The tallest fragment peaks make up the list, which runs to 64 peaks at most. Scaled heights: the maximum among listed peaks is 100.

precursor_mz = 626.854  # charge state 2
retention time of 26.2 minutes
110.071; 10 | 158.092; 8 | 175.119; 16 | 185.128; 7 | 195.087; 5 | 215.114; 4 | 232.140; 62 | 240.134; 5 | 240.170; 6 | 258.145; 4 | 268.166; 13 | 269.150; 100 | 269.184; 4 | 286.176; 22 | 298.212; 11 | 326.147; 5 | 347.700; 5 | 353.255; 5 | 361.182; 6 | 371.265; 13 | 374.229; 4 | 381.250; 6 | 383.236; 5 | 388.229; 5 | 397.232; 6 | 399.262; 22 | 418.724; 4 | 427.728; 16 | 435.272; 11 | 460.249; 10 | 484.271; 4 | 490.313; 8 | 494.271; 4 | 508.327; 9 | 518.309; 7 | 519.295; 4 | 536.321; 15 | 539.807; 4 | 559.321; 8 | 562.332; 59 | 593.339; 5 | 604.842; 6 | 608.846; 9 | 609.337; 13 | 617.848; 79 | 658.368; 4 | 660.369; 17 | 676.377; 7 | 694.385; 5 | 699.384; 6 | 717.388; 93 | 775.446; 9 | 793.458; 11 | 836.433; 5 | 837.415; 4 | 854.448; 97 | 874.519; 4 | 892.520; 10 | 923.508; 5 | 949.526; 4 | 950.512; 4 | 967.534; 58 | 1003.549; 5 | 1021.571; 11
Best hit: EK[Dimethyl]LHGTVVEGR
Assignment confidence: good
Molecular formula: C54H93N17O17; Monoisotopic mass: 1251.6935 Da; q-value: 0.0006; Observed mass: 1251.693 Da; Order not fixed by the main ion series: none
Annotation: 269.15 is b2-NH3; 854.45 is y8; 717.39 is y7; 617.85 is precursor-H2O²⁺; 232.14 is y2; 562.33 is y10²⁺; 967.53 is y9; 399.26 is b3; 286.18 is b2; 660.37 is y6; 175.12 is y1; 427.73 is y8²⁺; 536.32 is b4; 371.27 is a3; 268.17 is b2-H2O; 793.46 is b7; 1021.57 is b9; 892.52 is b8; 110.07 is imm H; 460.25 is y4; 508.33 is a4; 775.45 is b7-H2O; 158.09 is y1-NH3; 559.32 is y5; 676.38 is b6-H2O; 518.31 is b4-H2O; 397.23 is b7²⁺; 361.18 is y3; 699.38 is y7-H2O; 381.25 is b3-H2O; 694.39 is b6; 195.09 is internal-HG; 836.43 is y8-H2O; 388.23 is b7-H2O²⁺; 1003.55 is b9-H2O; 240.13 is internal-GTV-H2O; 347.70 is b6²⁺; 593.34 is b5; 950.51 is y9-NH3; 258.15 is internal-GTV; 519.30 is b4-NH3; 215.11 is y2-NH3; 418.72 is y8-H2O²⁺; 949.53 is y9-H2O; 484.27 is y9²⁺; 837.42 is y8-NH3; 874.52 is b8-H2O

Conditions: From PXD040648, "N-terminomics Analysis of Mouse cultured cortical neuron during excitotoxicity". The sample originates from Mus musculus. Sample conditions: strain: C57BL/6; material: primary cortical neurons (embryonic, 7 days in vitro); medium: neurobasal medium with B27; extract: N-terminal peptide enrichment (TAILS); fraction: fraction 2. Enzyme: trypsin. MS/MS on LTQ Orbitrap, fragmentation by HCD.